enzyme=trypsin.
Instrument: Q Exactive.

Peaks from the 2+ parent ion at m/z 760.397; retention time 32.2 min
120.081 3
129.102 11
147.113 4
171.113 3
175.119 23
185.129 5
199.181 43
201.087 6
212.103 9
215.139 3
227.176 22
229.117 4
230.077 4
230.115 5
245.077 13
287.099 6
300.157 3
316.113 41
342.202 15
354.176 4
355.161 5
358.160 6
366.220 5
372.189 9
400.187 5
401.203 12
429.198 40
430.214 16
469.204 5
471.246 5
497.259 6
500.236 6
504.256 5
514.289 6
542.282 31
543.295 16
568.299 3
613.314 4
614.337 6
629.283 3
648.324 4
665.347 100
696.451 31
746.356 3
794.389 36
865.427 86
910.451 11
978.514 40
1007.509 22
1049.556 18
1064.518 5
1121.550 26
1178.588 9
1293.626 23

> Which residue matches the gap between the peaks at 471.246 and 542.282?
Measured gap 71.036 versus residue mass 71.037: a match to alanine (A).

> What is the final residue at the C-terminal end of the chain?
Arginine (R).

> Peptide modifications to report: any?
No, none.

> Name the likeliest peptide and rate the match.
1. IIDEAIAEPAGGAHR	firm

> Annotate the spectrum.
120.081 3 ?
129.102 11 ?
147.113 4 ?
171.113 3 ?
175.119 23 y1
185.129 5 internal AI
199.181 43 a2
201.087 6 internal EA
212.103 9 ?
215.139 3 ?
227.176 22 b2
229.117 4 internal ID
230.077 4 ?
230.115 5 ?
245.077 13 internal DE
287.099 6 ?
300.157 3 ?
316.113 41 internal DEA
342.202 15 b3
354.176 4 internal PAGGA
355.161 5 internal EPAG
358.160 6 internal IDE
366.220 5 ?
372.189 9 ?
400.187 5 ?
401.203 12 ?
429.198 40 internal IDEA
430.214 16 ?
469.204 5 ?
471.246 5 b4
497.259 6 y5
500.236 6 ?
504.256 5 ?
514.289 6 a5
542.282 31 b5
543.295 16 ?
568.299 3 y6
613.314 4 ?
614.337 6 ?
629.283 3 ?
648.324 4 y7-NH3
665.347 100 y7
696.451 31 ?
746.356 3 ?
794.389 36 y8
865.427 86 y9
910.451 11 ?
978.514 40 y10
1007.509 22 ?
1049.556 18 y11
1064.518 5 ?
1121.550 26 ?
1178.588 9 y12
1293.626 23 y13
Likely interfering peptide: NDGLGGPPTTEATYK (2+), giving 147.11 (y1), 230.08 (b2), 287.10 (b3), 910.45 (y8), 1007.51 (y9), 1121.55 (y11)